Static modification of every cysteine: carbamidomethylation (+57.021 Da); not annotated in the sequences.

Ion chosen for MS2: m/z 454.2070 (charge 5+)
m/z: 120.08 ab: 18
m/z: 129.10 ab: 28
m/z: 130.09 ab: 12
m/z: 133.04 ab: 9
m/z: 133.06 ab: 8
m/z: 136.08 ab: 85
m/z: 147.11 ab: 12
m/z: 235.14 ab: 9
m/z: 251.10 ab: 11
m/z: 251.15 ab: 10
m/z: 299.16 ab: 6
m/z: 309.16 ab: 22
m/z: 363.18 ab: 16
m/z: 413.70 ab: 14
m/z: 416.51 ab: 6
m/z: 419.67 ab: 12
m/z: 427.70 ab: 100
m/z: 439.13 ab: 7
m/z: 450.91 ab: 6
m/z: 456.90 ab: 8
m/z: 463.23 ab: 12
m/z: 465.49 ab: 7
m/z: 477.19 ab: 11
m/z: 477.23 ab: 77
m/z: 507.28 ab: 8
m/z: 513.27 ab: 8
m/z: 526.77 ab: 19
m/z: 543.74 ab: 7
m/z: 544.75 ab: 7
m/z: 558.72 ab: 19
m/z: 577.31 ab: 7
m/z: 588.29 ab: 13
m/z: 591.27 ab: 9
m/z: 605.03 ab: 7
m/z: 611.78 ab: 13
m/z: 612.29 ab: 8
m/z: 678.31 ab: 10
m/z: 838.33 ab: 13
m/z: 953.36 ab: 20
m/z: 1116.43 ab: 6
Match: HLEAHHEVVVYDCSFCHK
Reliability: firm
Intensity explained: 74%
Cleavages seen: 12 of 17
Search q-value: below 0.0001
Protein: Zinc finger protein 91-like (LOC113507241, A0A7E5X0B4)
Protein's organism: Trichoplusia ni
Precursor neutral mass: 2265.999 Da
Identified fragments:
m/z: 120.08 ab: 18 ion: imm. F
m/z: 129.10 ab: 28 ion: y1-H2O
m/z: 130.09 ab: 12 ion: y1-NH3
m/z: 133.04 ab: 9 ion: imm. C(cam)
m/z: 133.06 ab: 8 ion: unassigned
m/z: 136.08 ab: 85 ion: imm. Y
m/z: 147.11 ab: 12 ion: y1
m/z: 235.14 ab: 9 ion: unassigned
m/z: 251.10 ab: 11 ion: unassigned
m/z: 251.15 ab: 10 ion: b2
m/z: 299.16 ab: 6 ion: unassigned
m/z: 309.16 ab: 22 ion: unassigned
m/z: 363.18 ab: 16 ion: b6++
m/z: 413.70 ab: 14 ion: unassigned
m/z: 416.51 ab: 6 ion: unassigned
m/z: 419.67 ab: 12 ion: y6++
m/z: 427.70 ab: 100 ion: b7++
m/z: 439.13 ab: 7 ion: internal YDC
m/z: 450.91 ab: 6 ion: unassigned
m/z: 456.90 ab: 8 ion: unassigned
m/z: 463.23 ab: 12 ion: unassigned
m/z: 465.49 ab: 7 ion: unassigned
m/z: 477.19 ab: 11 ion: y7++
m/z: 477.23 ab: 77 ion: b8++
m/z: 507.28 ab: 8 ion: unassigned
m/z: 513.27 ab: 8 ion: unassigned
m/z: 526.77 ab: 19 ion: b9++
m/z: 543.74 ab: 7 ion: unassigned
m/z: 544.75 ab: 7 ion: unassigned
m/z: 558.72 ab: 19 ion: y8++
m/z: 577.31 ab: 7 ion: unassigned
m/z: 588.29 ab: 13 ion: b5
m/z: 591.27 ab: 9 ion: y4
m/z: 605.03 ab: 7 ion: unassigned
m/z: 611.78 ab: 13 ion: unassigned
m/z: 612.29 ab: 8 ion: unassigned
m/z: 678.31 ab: 10 ion: y5
m/z: 838.33 ab: 13 ion: y6
m/z: 953.36 ab: 20 ion: y7
m/z: 1116.43 ab: 6 ion: y8

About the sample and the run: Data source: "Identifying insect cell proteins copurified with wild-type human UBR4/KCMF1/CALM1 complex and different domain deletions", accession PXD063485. This one is from Trichoplusia ni. Sample conditions: strain: High Five cells; material: purified recombinant human UBR4/KCMF1/CALM1 complex with copurified insect proteins; extract: HisTrap affinity and size-exclusion purification. Enzyme used for proteolysis: trypsin. The mass spectrometer used was Orbitrap Exploris 480, with HCD as the fragmentation method.